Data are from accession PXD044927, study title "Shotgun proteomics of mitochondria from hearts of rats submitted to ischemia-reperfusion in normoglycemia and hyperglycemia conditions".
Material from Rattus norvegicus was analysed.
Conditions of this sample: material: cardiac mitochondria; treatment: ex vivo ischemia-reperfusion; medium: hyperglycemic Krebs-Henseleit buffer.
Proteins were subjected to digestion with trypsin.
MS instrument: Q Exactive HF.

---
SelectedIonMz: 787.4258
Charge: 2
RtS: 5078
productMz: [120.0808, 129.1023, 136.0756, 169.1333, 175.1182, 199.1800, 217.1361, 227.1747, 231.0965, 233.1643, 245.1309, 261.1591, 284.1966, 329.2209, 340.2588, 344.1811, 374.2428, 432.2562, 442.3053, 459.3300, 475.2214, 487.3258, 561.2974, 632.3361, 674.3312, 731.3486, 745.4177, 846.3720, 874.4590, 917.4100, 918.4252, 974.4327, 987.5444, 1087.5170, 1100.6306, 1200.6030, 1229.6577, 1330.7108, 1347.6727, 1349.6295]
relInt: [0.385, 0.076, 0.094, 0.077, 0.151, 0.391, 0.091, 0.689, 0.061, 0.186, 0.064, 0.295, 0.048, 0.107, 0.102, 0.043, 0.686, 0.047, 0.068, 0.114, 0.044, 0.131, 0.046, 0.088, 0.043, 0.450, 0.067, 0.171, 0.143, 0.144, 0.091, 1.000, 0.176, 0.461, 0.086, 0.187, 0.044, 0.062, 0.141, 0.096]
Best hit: LLFLLGADGGC[+125.0477]ITR 0.99
Mods: N-ethylmaleimide on C11 | Chemical formula: C71H116N18O20S | Bond coverage: 9 of 13 | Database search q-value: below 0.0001 | Order taken from the database: G10-T13
Peak assignments:
974.43  y9
227.17  b2
374.24  b3
1087.52  y10
731.35  y6
199.18  a2
120.08  Imm-F
261.16  internal LF
1200.60  y11
233.16  internal LF-CO
846.37  y7
175.12  y1
917.41  y8
1347.67  y12
487.33  b4
459.33  a4
284.20  internal LLG
674.33  y5